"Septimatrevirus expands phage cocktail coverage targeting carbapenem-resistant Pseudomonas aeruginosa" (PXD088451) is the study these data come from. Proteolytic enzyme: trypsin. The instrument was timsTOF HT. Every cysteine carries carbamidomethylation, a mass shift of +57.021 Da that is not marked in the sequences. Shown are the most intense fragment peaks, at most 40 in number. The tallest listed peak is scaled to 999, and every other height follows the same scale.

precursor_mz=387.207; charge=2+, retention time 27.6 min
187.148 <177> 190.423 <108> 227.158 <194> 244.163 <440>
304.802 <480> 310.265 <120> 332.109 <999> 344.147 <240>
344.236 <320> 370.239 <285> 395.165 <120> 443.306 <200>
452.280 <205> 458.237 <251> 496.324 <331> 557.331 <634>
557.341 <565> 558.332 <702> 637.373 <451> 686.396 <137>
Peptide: SEDVVPK
Certainty: 0.75
Competing matches: none found
Neutral mass: 772.399 Da
Peak labels:
ion	m/z
y2+	244.16
y5+	557.33
b3+	332.11
int EDV	344.15